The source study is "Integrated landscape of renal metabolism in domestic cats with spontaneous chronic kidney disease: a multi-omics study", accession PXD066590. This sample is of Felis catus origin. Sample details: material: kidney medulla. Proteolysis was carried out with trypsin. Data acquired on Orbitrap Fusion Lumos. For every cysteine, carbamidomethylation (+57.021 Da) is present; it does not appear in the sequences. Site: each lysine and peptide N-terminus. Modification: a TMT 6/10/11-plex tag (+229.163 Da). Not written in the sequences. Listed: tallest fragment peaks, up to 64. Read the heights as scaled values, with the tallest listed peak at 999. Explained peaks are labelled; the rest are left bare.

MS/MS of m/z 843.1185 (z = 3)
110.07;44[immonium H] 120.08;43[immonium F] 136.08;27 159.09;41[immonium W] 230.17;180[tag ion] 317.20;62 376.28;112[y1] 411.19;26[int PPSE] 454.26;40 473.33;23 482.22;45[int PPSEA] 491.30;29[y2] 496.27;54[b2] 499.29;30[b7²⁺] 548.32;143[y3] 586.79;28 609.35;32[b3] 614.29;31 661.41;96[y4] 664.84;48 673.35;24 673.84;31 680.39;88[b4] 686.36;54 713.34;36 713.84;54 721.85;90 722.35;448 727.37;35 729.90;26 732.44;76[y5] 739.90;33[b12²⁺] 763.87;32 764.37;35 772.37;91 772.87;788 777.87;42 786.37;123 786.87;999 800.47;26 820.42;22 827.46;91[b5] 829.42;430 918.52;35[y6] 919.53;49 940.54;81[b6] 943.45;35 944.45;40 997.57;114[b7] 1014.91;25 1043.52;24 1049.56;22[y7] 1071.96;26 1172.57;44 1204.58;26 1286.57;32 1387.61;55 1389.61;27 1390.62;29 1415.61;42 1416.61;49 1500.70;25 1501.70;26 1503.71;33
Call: HEIAFLGPPSEAMWALGDK
Confidence: 0.99
Error: -0.4 ppm | Intensity explained: 25% | Cleavages seen: 13 of 18 | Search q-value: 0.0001 | Source protein: acetyl-CoA carboxylase (ACACB, A0ABI8AE72) | Species: Felis catus | Observed mass: 2526.334 Da